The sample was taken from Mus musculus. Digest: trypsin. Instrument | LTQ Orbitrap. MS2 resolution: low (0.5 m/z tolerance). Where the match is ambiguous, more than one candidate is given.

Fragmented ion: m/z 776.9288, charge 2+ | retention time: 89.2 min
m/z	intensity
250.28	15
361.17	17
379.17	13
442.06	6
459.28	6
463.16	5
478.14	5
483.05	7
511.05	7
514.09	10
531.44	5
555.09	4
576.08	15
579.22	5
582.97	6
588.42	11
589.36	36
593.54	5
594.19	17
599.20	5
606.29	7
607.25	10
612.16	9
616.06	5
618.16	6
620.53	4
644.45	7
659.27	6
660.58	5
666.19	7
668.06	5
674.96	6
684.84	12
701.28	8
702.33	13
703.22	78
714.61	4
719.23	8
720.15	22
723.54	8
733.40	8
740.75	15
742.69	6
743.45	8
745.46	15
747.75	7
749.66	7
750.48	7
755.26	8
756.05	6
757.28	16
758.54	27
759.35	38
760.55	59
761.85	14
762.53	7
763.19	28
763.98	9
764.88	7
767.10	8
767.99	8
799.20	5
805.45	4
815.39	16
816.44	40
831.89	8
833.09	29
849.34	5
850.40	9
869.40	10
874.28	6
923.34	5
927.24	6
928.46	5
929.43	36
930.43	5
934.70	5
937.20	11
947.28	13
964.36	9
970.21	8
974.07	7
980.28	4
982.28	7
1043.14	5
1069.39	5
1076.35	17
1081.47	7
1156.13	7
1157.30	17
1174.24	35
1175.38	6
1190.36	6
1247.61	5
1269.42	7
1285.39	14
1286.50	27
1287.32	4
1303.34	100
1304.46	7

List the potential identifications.
1) FSAGNFLINPLEPK(+6) | firm, 99%

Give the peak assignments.
250.28 [y2], 361.17 [y3-H2O], 379.17 [y3], 589.36 [y5], 607.25 [b6-NH3], 703.22 [y6], 719.23 [b7-H2O], 720.15 [b7-NH3], 816.44 [y7], 850.40 [b8], 929.43 [y8], 930.43 [y8 isotope], 947.28 [b9-NH3], 964.36 [b9], 1076.35 [y9], 1174.24 [b11], 1175.38 [b11 isotope], 1247.61 [y11], 1285.39 [b12-H2O], 1286.50 [b12-NH3], 1287.32 [b12-NH3 isotope], 1303.34 [b12], 1304.46 [b12 isotope]